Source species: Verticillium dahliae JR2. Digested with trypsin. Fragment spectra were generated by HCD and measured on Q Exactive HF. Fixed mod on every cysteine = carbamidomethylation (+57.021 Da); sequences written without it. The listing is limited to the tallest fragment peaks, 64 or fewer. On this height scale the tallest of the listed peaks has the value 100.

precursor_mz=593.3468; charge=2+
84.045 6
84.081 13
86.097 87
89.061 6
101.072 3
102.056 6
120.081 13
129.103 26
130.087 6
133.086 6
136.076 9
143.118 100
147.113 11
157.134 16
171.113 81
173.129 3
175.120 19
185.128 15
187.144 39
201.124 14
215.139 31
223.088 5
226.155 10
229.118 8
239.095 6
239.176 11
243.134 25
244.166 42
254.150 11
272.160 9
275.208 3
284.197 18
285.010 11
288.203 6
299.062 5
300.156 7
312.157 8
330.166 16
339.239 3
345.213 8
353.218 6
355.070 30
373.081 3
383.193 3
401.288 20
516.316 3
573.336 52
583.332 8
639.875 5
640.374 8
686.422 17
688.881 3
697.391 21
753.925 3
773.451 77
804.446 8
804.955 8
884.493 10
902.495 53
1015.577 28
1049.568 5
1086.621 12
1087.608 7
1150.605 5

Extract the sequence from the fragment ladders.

The precursor appears at m/z 593.3468 with charge 2+; its neutral mass is 1184.679 Da.

y ions in order from the C-terminus, measured from water plus a proton (19.018):
y1 175.120: +156.102 = R
y2 288.203: +113.083 = L/I
y3 401.288: +113.085 = L/I
y4 516.316: +115.028 = D
y5 573.336: +57.020 = G
y6 686.422: +113.086 = L/I
y7 773.451: +87.029 = S
y8 902.495: +129.044 = E
y9 1015.577: +113.082 = L/I
y10 1086.621: +71.044 = A
Subtracting the last y ion from MH+: 99.07 = V

Here is the b series, read from the N-terminus and starting from a proton (1.007):
b2 171.113: +170.106 = a gap (could be A + V, or G + L/I, in either order)
b3 284.197: +113.084 = L/I

The peptide in the match is VALESLGDLLR, at 1184.676 Da by calculation. The ladders do not distinguish L from I.

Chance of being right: 0.99
Peak annotations:
  175.120 y1
  288.203 y2
  401.288 y3
  516.316 y4
  573.336 y5
  686.422 y6
  773.451 y7
  902.495 y8
  1015.577 y9
  1086.621 y10
  171.113 b2
  284.197 b3
  884.493 y8-18
  143.118 a2
  157.134 AL-28 internal
  173.129 SL-28 internal
  185.128 AL internal
  201.124 SL internal
  215.139 LE-28 internal
  229.118 DL internal
  243.134 LE internal
  312.157 LES-18 internal
  330.166 LES internal
  84.045 Imm-E-18
  86.097 Imm-L/I
  102.056 Imm-E